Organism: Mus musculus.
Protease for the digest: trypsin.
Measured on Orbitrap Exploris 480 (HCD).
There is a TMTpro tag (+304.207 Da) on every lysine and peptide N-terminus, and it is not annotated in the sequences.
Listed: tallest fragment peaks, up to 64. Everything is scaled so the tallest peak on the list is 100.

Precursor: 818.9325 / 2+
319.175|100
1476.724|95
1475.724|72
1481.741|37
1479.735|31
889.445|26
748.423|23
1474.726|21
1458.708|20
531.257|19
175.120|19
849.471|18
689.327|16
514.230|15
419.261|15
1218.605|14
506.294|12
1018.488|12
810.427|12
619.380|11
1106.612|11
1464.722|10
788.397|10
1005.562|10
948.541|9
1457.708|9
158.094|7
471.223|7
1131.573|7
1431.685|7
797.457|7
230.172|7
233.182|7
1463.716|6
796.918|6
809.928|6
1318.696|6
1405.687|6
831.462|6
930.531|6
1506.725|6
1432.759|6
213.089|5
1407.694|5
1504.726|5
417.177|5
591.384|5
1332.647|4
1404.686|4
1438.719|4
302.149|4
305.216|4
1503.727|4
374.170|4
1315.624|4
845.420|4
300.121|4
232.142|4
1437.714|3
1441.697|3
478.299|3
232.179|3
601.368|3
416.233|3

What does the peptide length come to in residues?
Peptide length = 13 residues.

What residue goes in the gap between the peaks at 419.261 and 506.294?
Subtraction gives 87.033, which matches the residue mass of serine (S) (87.032).

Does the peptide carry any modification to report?
No, there is none to report.

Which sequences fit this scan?
NSLETVGTPDSGR (confidence 0.99)

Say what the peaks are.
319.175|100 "y3"
1476.724|95 "unassigned"
1475.724|72 "unassigned"
1481.741|37 "unassigned"
1479.735|31 "unassigned"
889.445|26 "y9"
748.423|23 "b4"
1474.726|21 "unassigned"
1458.708|20 "unassigned"
531.257|19 "y5"
175.120|19 "y1"
849.471|18 "b5"
689.327|16 "y7"
514.230|15 "y5-NH3"
419.261|15 "b1"
1218.605|14 "y12"
506.294|12 "b2"
1018.488|12 "y10"
810.427|12 "prec-NH3²⁺"
619.380|11 "b3"
1106.612|11 "b8"
1464.722|10 "unassigned"
788.397|10 "y8"
1005.562|10 "b7"
948.541|9 "b6"
1457.708|9 "unassigned"
158.094|7 "y1-NH3"
471.223|7 "unassigned"
1131.573|7 "y11"
1431.685|7 "unassigned"
797.457|7 "unassigned"
230.172|7 "unassigned"
233.182|7 "unassigned"
1463.716|6 "unassigned"
796.918|6 "unassigned"
809.928|6 "prec-H2O²⁺"
1318.696|6 "b10"
1405.687|6 "unassigned"
831.462|6 "b5-H2O"
930.531|6 "b6-H2O"
1506.725|6 "unassigned"
1432.759|6 "unassigned"
213.089|5 "internal-PD"
1407.694|5 "unassigned"
1504.726|5 "unassigned"
417.177|5 "y4-NH3"
591.384|5 "a3"
1332.647|4 "unassigned"
1404.686|4 "unassigned"
1438.719|4 "unassigned"
302.149|4 "y3-NH3"
305.216|4 "tag ion"
1503.727|4 "unassigned"
374.170|4 "unassigned"
1315.624|4 "unassigned"
845.420|4 "unassigned"
300.121|4 "internal-PDS"
232.142|4 "y2"
1437.714|3 "unassigned"
1441.697|3 "unassigned"
478.299|3 "a2"
232.179|3 "unassigned"
601.368|3 "b3-H2O"
416.233|3 "unassigned"